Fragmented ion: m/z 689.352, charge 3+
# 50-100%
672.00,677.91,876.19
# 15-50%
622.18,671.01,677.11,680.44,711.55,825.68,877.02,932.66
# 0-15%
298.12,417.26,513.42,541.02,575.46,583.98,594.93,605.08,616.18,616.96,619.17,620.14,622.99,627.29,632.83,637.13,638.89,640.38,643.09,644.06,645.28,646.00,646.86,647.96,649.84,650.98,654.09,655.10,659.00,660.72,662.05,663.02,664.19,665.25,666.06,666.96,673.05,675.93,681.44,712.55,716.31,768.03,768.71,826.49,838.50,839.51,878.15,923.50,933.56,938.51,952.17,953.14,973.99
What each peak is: 640.38 is y11 2+ | 675.93 is y12 2+ +A | 711.55 is y13 2+ +A | 768.03 is y14 2+ +L | 825.68 is y15 2+ +D | 876.19 is y16 2+ +T | 932.66 is y17 2+ +L | 622.18 is y17 3+ | 417.26 is b4 | 645.28 is b6 +DL | 716.31 is b7 +A | 298.12 is b3-H2O | 627.29 is b6-H2O
Top candidate: DSLTDLAAAALSYRDQLDK
ID confidence: fairly confident, 90%
Modifications: none | Elemental formula: C88H144N24O33 | Calculated monoisotopic mass: 2065.0328 Da | Source protein: Uncharacterized protein (CHLRE_03g145867v5, A0A2K3DVD3) | Location: 686-704 | Taxon: Chlamydomonas reinhardtii | Order not fixed by the main ion series: D1-S2, A9-K19

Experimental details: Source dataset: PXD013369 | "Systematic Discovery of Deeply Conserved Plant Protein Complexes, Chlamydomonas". Taxonomy: Chlamydomonas reinhardtii. Protease used: trypsin. Fragment m/z values are accurate only to about 0.5.